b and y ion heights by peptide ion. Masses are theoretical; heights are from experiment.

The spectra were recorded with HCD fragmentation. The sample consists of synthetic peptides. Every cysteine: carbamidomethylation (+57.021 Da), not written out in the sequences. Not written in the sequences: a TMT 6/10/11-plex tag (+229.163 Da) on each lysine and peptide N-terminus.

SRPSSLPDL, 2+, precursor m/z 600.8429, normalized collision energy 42
132.102 ... 7% "y1"
247.129 ... 23% "y2"
317.202 ... 8% "b1"
329.198 ... 10% "b4++"
344.182 ... 70% "y3"
372.714 ... 57% "b5++"
429.256 ... 28% "b6++"
473.303 ... 19% "b2"
477.782 ... 19% "b7++"
535.296 ... 80% "b8++"
544.298 ... 100% "y5"
657.388 ... 6% "b4"
728.383 ... 23% "y7"
744.420 ... 26% "b5"
857.504 ... 20% "b6"
884.484 ... 1% "y8"
1069.584 ... 3% "b8"

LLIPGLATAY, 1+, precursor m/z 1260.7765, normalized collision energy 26
343.254 ... 4% "b1"
456.338 ... 21% "b2"
569.422 ... 100% "b3"
666.475 ... 2% "b4"
692.361 ... 43% "y7"
723.497 ... 4% "b5"
805.445 ... 6% "y8"
836.581 ... 17% "b6"
907.618 ... 17% "b7"
918.529 ... 2% "y9"
1008.665 ... 14% "b8"
1079.703 ... 16% "b9"

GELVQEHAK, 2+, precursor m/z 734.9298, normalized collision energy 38
287.192 ... 24% "b1"
376.276 ... 100% "y1"
416.234 ... 48% "b2"
447.313 ... 69% "y2"
529.318 ... 53% "b3"
584.372 ... 64% "y3"
628.387 ... 44% "b4"
713.414 ... 25% "y4"
756.445 ... 34% "b5"
841.473 ... 29% "y5"
885.488 ... 58% "b6"
1022.547 ... 22% "b7"
1093.584 ... 21% "b8"

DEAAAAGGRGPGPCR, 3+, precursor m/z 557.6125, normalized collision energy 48
175.119 ... 67% "y1"
216.605 ... 2% "y3++"
293.642 ... 9% "y5++"
322.153 ... 2% "y6++"
335.150 ... 6% "y2"
345.197 ... 43% "b1"
400.203 ... 2% "y7++"
428.714 ... 2% "y8++"
432.202 ... 16% "y3"
457.225 ... 3% "y9++"
474.240 ... 69% "b2"
489.224 ... 23% "y4"
492.743 ... 4% "y10++"
514.770 ... 12% "b9++"
528.262 ... 5% "y11++"
543.281 ... 6% "b10++"
545.277 ... 100% "b3"
563.780 ... 5% "y12++"
586.277 ... 32% "y5"
591.807 ... 2% "b11++"
599.299 ... 13% "y13++"
616.314 ... 97% "b4"
620.318 ... 21% "b12++"
643.298 ... 43% "y6"
663.820 ... 16% "y14++"
668.844 ... 1% "b13++"
687.351 ... 43% "b5"
748.859 ... 3% "b14++"
758.388 ... 15% "b6"
815.410 ... 5% "b7"
856.421 ... 1% "y8"
872.431 ... 5% "b8"
1055.516 ... 1% "y11"

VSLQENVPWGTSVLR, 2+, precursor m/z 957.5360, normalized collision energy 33
175.119 ... 49% "y1"
288.203 ... 8% "y2"
329.239 ... 100% "b1"
387.271 ... 5% "y3"
416.271 ... 58% "b2"
458.256 ... 2% "y8++"
474.303 ... 8% "y4"
529.355 ... 36% "b3"
575.351 ... 4% "y5"
632.373 ... 13% "y6"
657.413 ... 31% "b4"
786.456 ... 24% "b5"
818.452 ... 4% "y7"
900.499 ... 44% "b6"
915.505 ... 76% "y8"
999.567 ... 61% "b7"
1014.573 ... 10% "y9"
1096.620 ... 1% "b8"
1128.616 ... 15% "y10"
1257.659 ... 12% "y11"
1282.699 ... 3% "b9"
1339.721 ... 1% "b10"
1385.717 ... 9% "y12"
1498.801 ... 4% "y13"
1585.833 ... 10% "y14"

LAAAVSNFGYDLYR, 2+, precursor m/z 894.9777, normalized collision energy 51
175.119 ... 88% "y1"
338.182 ... 16% "y2"
343.254 ... 100% "b1"
414.291 ... 96% "b2"
451.266 ... 36% "y3"
485.328 ... 93% "b3"
556.366 ... 80% "b4"
566.293 ... 2% "y4"
655.434 ... 19% "b5"
742.466 ... 7% "b6"
786.378 ... 2% "y6"
856.509 ... 4% "b7"
933.446 ... 1% "y7"

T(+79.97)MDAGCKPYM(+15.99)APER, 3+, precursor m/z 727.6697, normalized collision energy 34
175.119 ... 83% "y1"
401.214 ... 21% "y3"
411.184 ... 45% "b1"
440.205 ... 3% "y7++"
472.251 ... 13% "y4"
542.225 ... 3% "b2"
618.834 ... 11% "y8++"
651.803 ... 55% "b7++"
657.252 ... 64% "b3"
698.849 ... 6% "y9++"
700.329 ... 71% "b8++"
762.879 ... 100% "y11++"
781.861 ... 9% "b9++"
782.350 ... 7% "y6"
785.310 ... 5% "b5"
820.392 ... 12% "y12++"
855.379 ... 7% "b10++"
879.403 ... 18% "y7"
885.912 ... 29% "y13++"
890.897 ... 9% "b11++"
1003.945 ... 5% "b13++"

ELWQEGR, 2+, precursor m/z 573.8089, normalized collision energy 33
175.119 ... 27% "y1"
232.140 ... 100% "y2"
359.213 ... 39% "b1"
361.183 ... 5% "y3"
472.297 ... 38% "b2"
489.242 ... 8% "y4"
658.376 ... 38% "b3"
675.321 ... 18% "y5"
786.435 ... 35% "b4"
788.405 ... 35% "y6"
915.477 ... 50% "b5"
972.499 ... 14% "b6"

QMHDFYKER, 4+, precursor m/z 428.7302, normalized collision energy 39
120.081 ... 9% "immonium F"
175.119 ... 33% "y1"
304.162 ... 3% "y2"
313.668 ... 12% "b3++"
331.213 ... 3% "y3++"
358.229 ... 100% "b1"
371.181 ... 33% "b4++"
408.551 ... 7% "y7+++"
412.745 ... 14% "y4++"
444.715 ... 5% "b5++"
470.253 ... 2% "b7+++"
486.279 ... 57% "y5++"
489.269 ... 60% "b2"
543.793 ... 59% "y6++"
612.322 ... 11% "y7++"
626.328 ... 2% "b3"
677.842 ... 3% "y8++"
741.355 ... 2% "b4"
824.483 ... 1% "y4"
971.551 ... 1% "y5"

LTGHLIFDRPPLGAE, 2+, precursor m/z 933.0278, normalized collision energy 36
148.060 ... 3% "y1"
219.098 ... 2% "y2"
343.254 ... 86% "b1"
389.203 ... 1% "y4"
444.302 ... 42% "b2"
486.256 ... 15% "y5"
501.323 ... 40% "b3"
506.313 ... 5% "b7++"
563.827 ... 5% "b8++"
583.309 ... 100% "y6"
638.382 ... 77% "b4"
641.877 ... 24% "b9++"
682.870 ... 2% "y12++"
690.404 ... 3% "b10++"
738.930 ... 2% "b11++"
739.410 ... 100% "y7"
751.466 ... 51% "b5"
761.904 ... 2% "y14++"
795.472 ... 6% "b12++"
823.983 ... 11% "b13++"
854.437 ... 13% "y8"
859.501 ... 12% "b14++"
864.550 ... 28% "b6"
1001.505 ... 31% "y9"
1011.619 ... 8% "b7"
1114.589 ... 39% "y10"
1126.646 ... 26% "b8"
1227.673 ... 27% "y11"
1282.747 ... 6% "b9"
1364.732 ... 13% "y12"
1421.754 ... 15% "y13"
1522.801 ... 16% "y14"

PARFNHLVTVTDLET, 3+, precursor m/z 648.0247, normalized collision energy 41
120.066 ... 22% "y1"
249.108 ... 2% "y2"
398.260 ... 1% "b2"
408.240 ... 6% "b5++"
476.769 ... 93% "b6++"
533.311 ... 100% "b7++"
554.361 ... 1% "b3"
582.846 ... 67% "b8++"
633.369 ... 35% "b9++"
682.904 ... 8% "b10++"
733.427 ... 2% "b11++"
790.941 ... 24% "b12++"
815.473 ... 4% "b5"
952.531 ... 7% "b6"
1065.615 ... 2% "b7"
1164.684 ... 2% "b8"